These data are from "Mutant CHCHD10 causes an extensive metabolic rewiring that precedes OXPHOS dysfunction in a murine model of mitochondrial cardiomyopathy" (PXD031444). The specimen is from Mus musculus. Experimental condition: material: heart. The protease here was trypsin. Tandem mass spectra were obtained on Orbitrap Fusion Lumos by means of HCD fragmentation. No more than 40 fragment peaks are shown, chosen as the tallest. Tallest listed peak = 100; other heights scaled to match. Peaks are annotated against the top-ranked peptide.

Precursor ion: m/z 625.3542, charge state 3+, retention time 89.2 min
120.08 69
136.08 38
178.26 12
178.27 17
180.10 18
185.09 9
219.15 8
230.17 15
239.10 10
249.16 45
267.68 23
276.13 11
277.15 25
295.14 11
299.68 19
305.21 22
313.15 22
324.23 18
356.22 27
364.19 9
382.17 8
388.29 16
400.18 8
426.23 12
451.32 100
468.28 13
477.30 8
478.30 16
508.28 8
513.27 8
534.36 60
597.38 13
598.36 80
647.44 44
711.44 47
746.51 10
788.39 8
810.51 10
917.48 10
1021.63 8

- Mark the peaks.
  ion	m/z
y1	451.32
y2	598.36
y2++	299.68
y3	711.44
y3++	356.22
y4	810.51
b2	277.15
b3	364.19
b9	917.48
y2-CH4SO	534.36
y2-CH4SO++	267.68
y3-CH4SO	647.44
y3-CH4SO++	324.23
y4-CH4SO	746.51
y7-CH4SO	1021.63
a2	249.16
int(SP)	185.09
int(GAF)	276.13
int(PSQ-H2O)	295.14
int(PSQ)	313.15
int(SPSQ)	400.18
int(PSQI)	426.23
immonium F	120.08
immonium Y	136.08
tag ion	305.21

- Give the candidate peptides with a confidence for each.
  LYSPSQIGAFVLM(+15.99)K(+304.21)
Match probability: 0.99
Could also be: none found

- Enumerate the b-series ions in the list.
  b2, b3 and b9.

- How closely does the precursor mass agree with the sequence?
  The m/z calculates to 625.3521, so the error is +3.4 ppm.

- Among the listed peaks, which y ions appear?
  y1, y2, y3 and y4.